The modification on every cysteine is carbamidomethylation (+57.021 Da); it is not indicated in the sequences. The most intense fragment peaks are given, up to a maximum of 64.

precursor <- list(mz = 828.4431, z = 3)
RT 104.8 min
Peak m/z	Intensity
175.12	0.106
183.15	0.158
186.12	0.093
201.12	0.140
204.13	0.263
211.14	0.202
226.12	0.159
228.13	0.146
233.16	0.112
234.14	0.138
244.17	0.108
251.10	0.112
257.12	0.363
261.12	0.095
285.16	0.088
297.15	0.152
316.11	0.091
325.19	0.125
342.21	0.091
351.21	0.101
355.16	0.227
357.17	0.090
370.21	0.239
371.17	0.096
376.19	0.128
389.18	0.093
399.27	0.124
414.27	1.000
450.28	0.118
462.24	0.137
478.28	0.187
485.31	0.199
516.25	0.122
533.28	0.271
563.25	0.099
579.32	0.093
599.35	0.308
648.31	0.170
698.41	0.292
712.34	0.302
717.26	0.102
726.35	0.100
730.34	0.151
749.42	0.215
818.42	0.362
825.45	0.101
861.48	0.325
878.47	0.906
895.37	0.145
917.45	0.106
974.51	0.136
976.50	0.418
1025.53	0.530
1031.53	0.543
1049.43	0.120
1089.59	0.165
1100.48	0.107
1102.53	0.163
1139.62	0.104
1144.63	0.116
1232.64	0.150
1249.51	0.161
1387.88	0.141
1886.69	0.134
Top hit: LGAHVTAVEFLNSIGGVGIDAEVSK (0.90)
Mods: none
Calculated monoisotopic mass: 2482.3068 Da
Precursor mass error: +0.3 ppm
Share of listed intensity explained: 33%
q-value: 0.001
From protein: dihydrolipoyl dehydrogenase (g.22764, A0A1B6H2C0)
Location: 248-272
Measured neutral mass: 2482.307 Da
Ions assigned:
234.14 y2 +SK
462.24 y4 +EV
533.28 y5 +A
648.31 y6 +D
818.42 y8 +GI
974.51 y10 +GV
1031.53 y11 +G
1144.63 y12 +I
478.28 b5
579.32 b6 +T
749.42 b8 +AV
878.47 b9 +E
1025.53 b10 +F
228.13 int(IGG)
316.11 int(DAE)
357.17 int(GIDA)
Looks chimeric with: AANLYSCDPGAEFLDYVNAPIGK (3+, m/z 829.06): y2 204.13, b3 257.12, b4 370.21, y4 414.27, y6 599.35, y7 698.41, y8 861.48, y9 976.50, b10 1049.43, b12 1249.51

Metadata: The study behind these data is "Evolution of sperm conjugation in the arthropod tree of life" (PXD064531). Sample details: organism: Cuerna striata; material: spermatostyles (pooled from several males); extract: SDS-PAGE gel slice, in-gel tryptic digest; fraction: gel slice 3. Digestion enzyme: trypsin. For these measurements the instrument was Orbitrap Fusion Lumos.